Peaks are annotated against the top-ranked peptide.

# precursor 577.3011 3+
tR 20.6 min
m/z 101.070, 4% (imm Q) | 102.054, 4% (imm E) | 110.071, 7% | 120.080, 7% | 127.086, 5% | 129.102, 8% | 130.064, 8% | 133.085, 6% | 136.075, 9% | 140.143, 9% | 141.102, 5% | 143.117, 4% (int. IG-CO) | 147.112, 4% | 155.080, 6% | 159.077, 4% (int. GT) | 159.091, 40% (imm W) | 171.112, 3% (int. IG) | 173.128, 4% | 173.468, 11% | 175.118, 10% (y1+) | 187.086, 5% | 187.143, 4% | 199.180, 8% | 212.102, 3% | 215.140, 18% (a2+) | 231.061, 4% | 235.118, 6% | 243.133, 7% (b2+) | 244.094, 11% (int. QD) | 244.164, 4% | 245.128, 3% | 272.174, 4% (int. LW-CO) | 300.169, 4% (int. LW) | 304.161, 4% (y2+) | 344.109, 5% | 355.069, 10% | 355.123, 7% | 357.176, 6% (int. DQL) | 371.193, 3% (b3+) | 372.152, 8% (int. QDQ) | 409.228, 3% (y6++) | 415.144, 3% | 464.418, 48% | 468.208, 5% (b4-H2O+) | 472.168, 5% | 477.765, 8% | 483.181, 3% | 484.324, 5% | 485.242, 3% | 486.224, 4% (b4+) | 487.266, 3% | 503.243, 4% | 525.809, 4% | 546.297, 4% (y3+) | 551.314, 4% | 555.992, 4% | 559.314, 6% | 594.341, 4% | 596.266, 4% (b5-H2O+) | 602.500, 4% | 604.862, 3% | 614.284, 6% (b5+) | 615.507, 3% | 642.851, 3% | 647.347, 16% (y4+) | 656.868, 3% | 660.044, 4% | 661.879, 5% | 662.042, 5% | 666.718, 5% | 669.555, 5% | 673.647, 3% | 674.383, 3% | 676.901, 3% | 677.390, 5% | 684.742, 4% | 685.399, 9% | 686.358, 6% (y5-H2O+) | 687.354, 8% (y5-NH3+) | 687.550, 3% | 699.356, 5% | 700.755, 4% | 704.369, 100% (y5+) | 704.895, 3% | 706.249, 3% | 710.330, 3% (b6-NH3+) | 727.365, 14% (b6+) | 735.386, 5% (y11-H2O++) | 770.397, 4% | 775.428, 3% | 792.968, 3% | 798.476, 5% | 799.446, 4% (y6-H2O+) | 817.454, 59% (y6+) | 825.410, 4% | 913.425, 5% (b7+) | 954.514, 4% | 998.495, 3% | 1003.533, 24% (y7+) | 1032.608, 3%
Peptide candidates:
* LEQDQLWIGTK(gg)ER | 0.99
Chemical formula: C75H120N22O25 | Calculated mass: 1728.8795 Da | Error: +1.1 ppm | Intensity explained: 53% | Cleavages seen: 11 of 12 | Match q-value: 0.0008 | From protein: Ubiquitin domain-containing protein UBFD1 (Ubfd1, Q78JW9) | Species: Mus musculus | Order taken from the database: L1-E2

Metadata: Species sampled: Mus musculus. The proteins had been digested by trypsin. The measurements used Orbitrap Fusion as the mass spectrometer and HCD for fragmentation.